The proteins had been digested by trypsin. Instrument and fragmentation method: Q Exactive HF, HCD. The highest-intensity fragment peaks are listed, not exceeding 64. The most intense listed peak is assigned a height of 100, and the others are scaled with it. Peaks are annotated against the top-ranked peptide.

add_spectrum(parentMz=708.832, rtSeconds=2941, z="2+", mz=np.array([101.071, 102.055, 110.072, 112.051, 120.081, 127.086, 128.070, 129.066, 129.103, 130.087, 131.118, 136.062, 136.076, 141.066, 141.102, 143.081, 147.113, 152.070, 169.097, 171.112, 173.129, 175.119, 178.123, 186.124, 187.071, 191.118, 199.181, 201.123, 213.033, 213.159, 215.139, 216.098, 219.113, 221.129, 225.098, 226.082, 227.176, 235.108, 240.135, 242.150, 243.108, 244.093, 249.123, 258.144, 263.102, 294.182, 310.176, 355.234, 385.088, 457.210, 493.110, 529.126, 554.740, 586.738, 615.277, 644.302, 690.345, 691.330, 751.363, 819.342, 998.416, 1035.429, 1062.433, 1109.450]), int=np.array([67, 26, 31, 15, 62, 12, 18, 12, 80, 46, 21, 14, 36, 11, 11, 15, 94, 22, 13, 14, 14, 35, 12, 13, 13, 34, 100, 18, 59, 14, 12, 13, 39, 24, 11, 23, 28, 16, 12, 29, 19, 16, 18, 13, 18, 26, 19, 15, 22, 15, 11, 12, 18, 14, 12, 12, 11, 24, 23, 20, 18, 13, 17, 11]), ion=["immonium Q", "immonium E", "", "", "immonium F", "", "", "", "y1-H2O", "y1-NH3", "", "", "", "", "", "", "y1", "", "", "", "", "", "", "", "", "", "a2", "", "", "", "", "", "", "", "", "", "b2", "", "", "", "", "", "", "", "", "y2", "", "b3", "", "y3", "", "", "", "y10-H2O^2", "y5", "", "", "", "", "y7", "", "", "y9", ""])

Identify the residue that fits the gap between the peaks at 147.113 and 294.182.
Difference 147.069, in line with phenylalanine (F) (residue mass 147.068).

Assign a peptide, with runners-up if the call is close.
IIQNEGM[Oxidation]SAM[Dioxidation]FK
Reliability: 90%

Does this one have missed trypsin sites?
No missed cleavages.

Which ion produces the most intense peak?
That's a2 at m/z 199.181, in other words the first 2 residues (II), charge 1+, minus CO.

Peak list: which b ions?
b2 and b3.

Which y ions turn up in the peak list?
y1, y2, y3, y5, y7 and y9.